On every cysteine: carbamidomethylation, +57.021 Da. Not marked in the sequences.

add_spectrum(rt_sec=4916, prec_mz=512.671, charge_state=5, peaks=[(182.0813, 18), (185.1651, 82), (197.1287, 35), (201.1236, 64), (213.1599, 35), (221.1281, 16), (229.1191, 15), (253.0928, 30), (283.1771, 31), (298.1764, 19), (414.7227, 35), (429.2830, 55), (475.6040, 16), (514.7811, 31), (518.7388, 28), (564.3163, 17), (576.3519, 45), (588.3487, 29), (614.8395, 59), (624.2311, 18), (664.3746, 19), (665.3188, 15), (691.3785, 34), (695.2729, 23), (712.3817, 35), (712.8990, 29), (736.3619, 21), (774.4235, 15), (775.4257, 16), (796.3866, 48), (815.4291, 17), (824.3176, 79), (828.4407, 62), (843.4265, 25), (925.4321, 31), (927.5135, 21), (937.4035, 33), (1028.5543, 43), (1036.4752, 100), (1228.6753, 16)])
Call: VLEAHDAQGDVPVTVTVHDFPGKK
Chance of being right: 0.99
Other candidates: none in contention
Mods: none | Share of listed intensity explained: 68% | Cleavages seen: 13 of 23 | Source protein: Complement C3 (C3, P01024) | Position in protein: 43-66 | Taxon: Homo sapiens | Measured neutral mass: 2558.319 Da | Stretches of unproven order: V1-L2, E3-A7, Q8-D10, P21-K24
Ion assignments: [(1036.4752, "b10"), (185.1651, "a2"), (201.1236, "int. VT"), (828.4407, "y7"), (614.8395, "y11(2+)"), (429.2830, "y4"), (576.3519, "y5"), (1028.5543, "y9"), (213.1599, "b2"), (197.1287, "int. VP"), (414.7227, "y7(2+)"), (691.3785, "y6"), (514.7811, "y9(2+)"), (283.1771, "int. PGK"), (253.0928, "int. HD"), (712.8990, "y13(2+)"), (518.7388, "b10(2+)"), (927.5135, "y8"), (736.3619, "b7"), (664.3746, "y12(2+)"), (298.1764, "int. PVT"), (564.3163, "y10(2+)"), (1228.6753, "y11"), (475.6040, "y13(3+)")]

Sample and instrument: This sample is of Homo sapiens origin. Sample conditions: material: colon mucosa biopsy (sigmoid); clinical group: ulcerative colitis (non-inflamed tissue); method: nanoLC C18, Q Exactive Plus, positive DDA, label-free. These are HCD spectra.